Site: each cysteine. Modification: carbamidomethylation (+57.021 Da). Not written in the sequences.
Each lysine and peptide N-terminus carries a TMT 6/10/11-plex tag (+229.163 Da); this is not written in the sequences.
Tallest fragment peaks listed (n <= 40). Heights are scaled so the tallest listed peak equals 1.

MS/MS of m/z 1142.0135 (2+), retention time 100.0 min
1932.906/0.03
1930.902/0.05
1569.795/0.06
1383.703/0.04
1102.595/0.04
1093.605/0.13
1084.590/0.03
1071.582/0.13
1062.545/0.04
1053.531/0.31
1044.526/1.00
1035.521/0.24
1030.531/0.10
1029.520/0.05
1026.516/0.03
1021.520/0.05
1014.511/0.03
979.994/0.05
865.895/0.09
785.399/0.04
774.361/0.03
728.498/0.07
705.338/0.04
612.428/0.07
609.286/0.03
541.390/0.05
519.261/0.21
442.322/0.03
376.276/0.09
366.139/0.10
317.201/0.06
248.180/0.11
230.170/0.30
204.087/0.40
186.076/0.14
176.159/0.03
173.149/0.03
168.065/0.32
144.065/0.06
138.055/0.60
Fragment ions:
* 230.170 = whole tag
* 317.201 = b1
* 376.276 = y1
* 519.261 = b3
* 705.338 = b4
* 728.498 = y4
* 774.361 = b5-H3PO4
Best hit: SSDWS[Phospho]S[Phospho]EEEEPVRK (prob. 0.90)
Elemental formula: C85[13C]8H147N21[15N]2O39P2
Calculated monoisotopic mass: 2281.9911 Da
Precursor mass error: +9.4 ppm
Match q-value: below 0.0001
From protein: Atlastin-1 (Atl1, Q8BH66)
Location: 18-31
Taxon: Mus musculus
Order taken from the database: S2-D3, S5-E10, P11-R13

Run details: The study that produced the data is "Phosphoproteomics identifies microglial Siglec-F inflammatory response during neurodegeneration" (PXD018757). This one is from Mus musculus. The sample: method: TMT labelled, phosphopeptide enrichment, LC-MS/MS. The sample was digested using trypsin. Precursor fragmentation: HCD.